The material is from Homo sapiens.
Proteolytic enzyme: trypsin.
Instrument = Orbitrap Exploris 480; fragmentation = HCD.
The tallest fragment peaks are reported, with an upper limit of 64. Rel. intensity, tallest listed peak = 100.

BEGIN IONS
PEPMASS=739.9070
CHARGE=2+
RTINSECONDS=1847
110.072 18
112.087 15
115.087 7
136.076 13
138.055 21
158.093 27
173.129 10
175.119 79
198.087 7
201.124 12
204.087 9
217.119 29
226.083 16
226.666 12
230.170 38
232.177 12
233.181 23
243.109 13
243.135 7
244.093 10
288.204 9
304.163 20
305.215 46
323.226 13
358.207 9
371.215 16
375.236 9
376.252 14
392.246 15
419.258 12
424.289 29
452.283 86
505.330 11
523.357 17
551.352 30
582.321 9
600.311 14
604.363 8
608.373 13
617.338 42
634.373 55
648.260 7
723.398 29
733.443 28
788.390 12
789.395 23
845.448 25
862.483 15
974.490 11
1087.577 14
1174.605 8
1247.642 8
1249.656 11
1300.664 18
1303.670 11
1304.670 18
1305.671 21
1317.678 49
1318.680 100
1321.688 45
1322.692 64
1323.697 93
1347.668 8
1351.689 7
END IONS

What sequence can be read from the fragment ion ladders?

Precursor m/z = 739.9070, charge = 2+, neutral mass = 1477.799 Da.

y ladder, read from the C-terminal end, beginning with water plus a proton (19.018):
y1 175.119: +156.101 = R
y2 288.204: +113.085 = L/I
y3 375.236: +87.032 = S
y5 617.338: +242.102 = a gap (could be N + Q, in either order)
y7 845.448: +228.110 = a gap (could be D + L/I, or E + V, or M + P, in either order)
y8 974.490: +129.042 = E
y9 1087.577: +113.087 = L/I
Interval from the last y ion to the full peptide (MH+): 391.23 = S with the terminal +304.21

b series, N-terminal end first, starting from the mass of a proton (1.007):
b1 392.246: +391.239 = S with the terminal +304.21
b2 505.330: +113.084 = L/I
b3 634.373: +129.043 = E
b4 733.443: +99.070 = V
b5 862.483: +129.040 = E

Result: [TMTpro]-SLEVE[242.102]SLR, incomplete where a mass is shown. L is written for L/I.

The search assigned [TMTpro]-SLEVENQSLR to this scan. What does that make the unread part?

- NQ: calculated 242.102, observed 242.102
Calculated mass 1477.806 Da; observed 1477.799 Da.

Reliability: secure, 99%
Annotation:
* 175.12 = y1
* 288.20 = y2
* 375.24 = y3
* 617.34 = y5
* 845.45 = y7
* 974.49 = y8
* 1087.58 = y9
* 392.25 = b1
* 505.33 = b2
* 634.37 = b3
* 733.44 = b4
* 862.48 = b5
* 158.09 = y1-NH3
* 358.21 = y3-NH3
* 600.31 = y5-NH3
* 112.09 = immonium R-NH3
* 305.22 = whole tag